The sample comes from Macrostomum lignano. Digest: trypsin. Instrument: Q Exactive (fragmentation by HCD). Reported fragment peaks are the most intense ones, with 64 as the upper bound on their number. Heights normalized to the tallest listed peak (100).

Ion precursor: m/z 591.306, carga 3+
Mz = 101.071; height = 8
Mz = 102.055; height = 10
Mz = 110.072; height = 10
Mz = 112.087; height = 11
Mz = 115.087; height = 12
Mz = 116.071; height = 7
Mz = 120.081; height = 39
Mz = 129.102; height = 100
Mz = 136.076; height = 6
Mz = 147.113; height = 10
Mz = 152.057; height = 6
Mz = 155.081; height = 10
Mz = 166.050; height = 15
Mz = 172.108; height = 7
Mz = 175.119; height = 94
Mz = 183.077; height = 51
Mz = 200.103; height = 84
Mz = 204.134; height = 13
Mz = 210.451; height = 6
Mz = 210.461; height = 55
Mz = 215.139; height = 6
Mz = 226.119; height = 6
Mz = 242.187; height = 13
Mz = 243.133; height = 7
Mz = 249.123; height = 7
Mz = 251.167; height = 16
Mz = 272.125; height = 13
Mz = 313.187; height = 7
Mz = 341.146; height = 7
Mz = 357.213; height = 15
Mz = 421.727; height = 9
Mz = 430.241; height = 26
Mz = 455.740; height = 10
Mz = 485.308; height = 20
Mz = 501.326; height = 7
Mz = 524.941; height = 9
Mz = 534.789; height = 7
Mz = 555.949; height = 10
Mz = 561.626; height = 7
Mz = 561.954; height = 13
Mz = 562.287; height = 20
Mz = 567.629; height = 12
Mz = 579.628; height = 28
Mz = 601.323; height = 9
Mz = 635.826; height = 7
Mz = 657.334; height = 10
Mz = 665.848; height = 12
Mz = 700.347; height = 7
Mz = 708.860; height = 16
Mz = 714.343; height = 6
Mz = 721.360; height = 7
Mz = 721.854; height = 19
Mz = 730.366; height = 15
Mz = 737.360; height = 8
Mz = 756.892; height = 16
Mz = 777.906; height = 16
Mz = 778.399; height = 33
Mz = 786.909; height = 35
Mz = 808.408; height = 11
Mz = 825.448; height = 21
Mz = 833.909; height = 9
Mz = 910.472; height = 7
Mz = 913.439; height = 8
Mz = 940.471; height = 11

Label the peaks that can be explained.
101.071 [imm(Q)]; 102.055 [imm(E)]; 112.087 [imm(R-NH3)]; 172.108 [a2]; 175.119 [y1]; 183.077 [b2-NH3]; 200.103 [b2]; 215.139 [int(LE-CO)]; 243.133 [int(LE)]; 251.167 [y4(2+)]; 313.187 [b3]; 421.727 [y7-NH3(2+)]; 430.241 [y7(2+)]; 501.326 [y4]; 524.941 [y13(3+)]; 567.629 [y14(3+)]; 601.323 [y10(2+)]; 657.334 [y11-NH3(2+)]; 665.848 [y11(2+)]; 721.854 [y12-NH3(2+)]; 730.366 [y12(2+)]; 777.906 [y13-H2O(2+)]; 778.399 [y13-NH3(2+)]; 786.909 [y13(2+)]; 913.439 [b8]

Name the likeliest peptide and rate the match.
AQLEEARDQTEAVRR (99%)